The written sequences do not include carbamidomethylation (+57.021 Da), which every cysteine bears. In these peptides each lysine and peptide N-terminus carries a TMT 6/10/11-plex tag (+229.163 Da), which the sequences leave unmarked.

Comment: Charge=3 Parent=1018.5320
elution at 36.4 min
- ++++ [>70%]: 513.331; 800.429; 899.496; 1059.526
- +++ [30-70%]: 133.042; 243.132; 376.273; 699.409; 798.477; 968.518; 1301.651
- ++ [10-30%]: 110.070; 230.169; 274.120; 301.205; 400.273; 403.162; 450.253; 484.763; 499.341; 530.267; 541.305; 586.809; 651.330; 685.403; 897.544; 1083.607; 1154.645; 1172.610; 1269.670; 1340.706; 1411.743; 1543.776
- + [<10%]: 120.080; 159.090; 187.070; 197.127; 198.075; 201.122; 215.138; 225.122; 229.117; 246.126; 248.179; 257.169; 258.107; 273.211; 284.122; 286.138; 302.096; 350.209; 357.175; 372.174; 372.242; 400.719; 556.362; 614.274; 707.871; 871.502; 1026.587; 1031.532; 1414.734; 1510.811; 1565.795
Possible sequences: {"AVVGEDVCLELEVAADAGEVVWHK": "99%"}
Calculated monoisotopic mass: 3052.5945 Da | Precursor mass error: -6.7 ppm | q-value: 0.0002 | Observed mass: 3052.574 Da | Residues the ladder does not order: none
Fragment ions: immonium H 110.070, immonium C(cam) 133.042, immonium W 159.090, internal GE 187.070, internal EV-CO 201.122, internal LE-CO 215.138, internal LE-H2O 225.122, internal EV 229.117, tag ion 230.169, internal LE 243.132, internal CL-CO 246.126, y2 2+ 257.169, internal AAD 258.107, a1 273.211, internal CL 274.120, internal VGE 286.138, b1 301.205, internal GED 302.096, y3 2+ 350.209, internal VAAD 357.175, internal ELE 372.174, y1 376.273, b2 400.273, internal CLE 403.162, b3 499.341, y2 513.331, b4 556.362, b5 685.403, y3 699.409, y4 798.477, b6 800.429, a7 871.502, y5 897.544, b7 899.496, y6 1026.587, a8 1031.532, b8 1059.526, y7 1083.607, y8 1154.645, b9 1172.610, y9 1269.670, b10 1301.651, y10 1340.706, y11 1411.743, b11 1414.734, y12 1510.811, b12 1543.776

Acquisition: The protease used was trypsin. Ions fragmented via HCD.